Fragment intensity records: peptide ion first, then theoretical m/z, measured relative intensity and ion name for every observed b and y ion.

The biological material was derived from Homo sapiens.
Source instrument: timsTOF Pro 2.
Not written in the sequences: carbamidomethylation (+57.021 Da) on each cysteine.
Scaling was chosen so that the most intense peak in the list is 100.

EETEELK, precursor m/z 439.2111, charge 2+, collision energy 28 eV
259.09 19 b2
260.20 97 y2
360.14 83 b3
389.24 15 y3
489.18 39 b4
518.28 89 y4
619.33 100 y5
748.37 35 y6

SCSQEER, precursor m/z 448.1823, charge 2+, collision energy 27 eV
248.07 33 b2
304.16 14 y2
433.20 46 y3
561.26 15 y4
648.29 100 y5
808.33 15 y6

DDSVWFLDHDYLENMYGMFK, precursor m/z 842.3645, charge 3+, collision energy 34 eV
231.06 36 b2
294.18 75 y2
318.09 91 b3
417.16 79 b4
482.24 44 y4
510.22 48 y8²⁺
558.24 37 b9²⁺
603.24 85 b5
615.76 44 b10²⁺
645.31 42 y5
697.29 58 b11²⁺
750.31 48 b6
774.34 38 y12²⁺
776.35 23 y6
818.35 29 b13²⁺
831.85 29 y13²⁺
863.39 48 b7
875.37 24 b14²⁺
888.39 44 y14²⁺
890.39 76 y7
961.93 100 y15²⁺
1019.43 49 y8
1054.97 83 y16²⁺
1104.50 21 y17²⁺
1148.02 10 y18²⁺
1230.51 18 b10
1393.57 8 b11

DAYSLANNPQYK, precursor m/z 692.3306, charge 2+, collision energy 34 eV
310.18 57 y2
350.13 89 b3
437.17 83 b4
535.29 52 y4
550.25 50 b5
763.37 50 y6
834.41 100 y7
947.49 100 y8
1034.53 28 y9

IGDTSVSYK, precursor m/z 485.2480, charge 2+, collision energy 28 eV
310.18 7 y2
387.19 36 b4
397.21 35 y3
474.22 6 b5
496.28 15 y4
583.31 19 y5
684.36 78 y6
799.38 77 y7
856.40 100 y8

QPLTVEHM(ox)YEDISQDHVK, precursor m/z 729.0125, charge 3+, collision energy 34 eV
357.18 53 y6²⁺
383.24 18 y3
413.72 42 y7²⁺
471.24 40 y8²⁺
498.27 20 y4
535.76 19 y9²⁺
626.33 19 y5
680.30 42 b11²⁺
690.81 53 y11²⁺
713.36 100 y6
759.34 38 y12²⁺
780.36 43 b13²⁺
823.86 32 y13²⁺
826.44 21 y7
873.39 27 y14²⁺
923.92 35 y15²⁺
952.46 23 b8
980.46 19 y16²⁺
1028.99 19 y17²⁺

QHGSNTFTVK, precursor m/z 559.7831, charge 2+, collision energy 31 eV
246.18 100 y2
347.23 17 y3
494.30 57 y4
524.22 48 b5
595.34 18 y5
796.42 38 y7
853.44 65 y8
873.38 50 b8

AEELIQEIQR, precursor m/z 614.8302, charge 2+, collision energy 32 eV
201.09 25 b2
303.18 12 y2
330.13 83 b3
416.26 15 y3
443.21 40 b4
545.30 45 y4
556.30 4 b5
673.36 100 y5
684.36 16 b6
786.45 59 y6
813.40 11 b7
899.53 25 y7
1028.57 22 y8

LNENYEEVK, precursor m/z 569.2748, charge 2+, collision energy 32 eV
228.13 75 b2
357.18 37 b3
375.22 69 y3
504.27 55 y4
667.33 62 y5
781.37 83 y6
910.42 100 y7
1024.46 32 y8

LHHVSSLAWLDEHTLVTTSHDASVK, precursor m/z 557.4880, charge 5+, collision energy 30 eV
251.15 37 b2
287.66 50 b5²⁺
331.17 34 b6²⁺
387.72 35 b7²⁺
388.21 21 b3
404.25 60 y4
423.24 67 b8²⁺
473.24 21 y9²⁺
487.28 36 b4
519.28 100 y5
522.77 46 y10²⁺
574.31 20 b5
579.31 52 y11²⁺
629.84 21 y12²⁺
630.33 50 b11²⁺
656.34 38 y6
661.34 26 b6
698.36 22 y13²⁺
743.37 32 y7
762.89 36 y14²⁺
774.43 46 b7
820.40 95 y15²⁺
844.42 9 y8
845.46 24 b8
945.46 11 y9
969.98 53 y17²⁺
1005.50 25 y18²⁺
1044.53 9 y10

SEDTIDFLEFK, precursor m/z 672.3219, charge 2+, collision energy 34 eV
217.08 36 b2
294.18 53 y2
332.11 90 b3
423.22 53 y3
433.16 50 b4
536.31 52 y4
546.24 33 b5
661.27 53 b6
683.38 35 y5
798.40 100 y6
808.34 11 b7
911.49 46 y7
1012.53 18 y8
1127.56 20 y9
1197.53 34 b10
1256.60 22 y10

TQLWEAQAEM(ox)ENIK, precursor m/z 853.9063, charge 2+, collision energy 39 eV
230.11 100 b2
343.20 17 b3
374.24 55 y3
503.28 17 y4
529.28 60 b4
650.32 62 y5
658.32 60 b5
729.36 78 b6
779.36 95 y6
850.40 80 y7
857.42 72 b7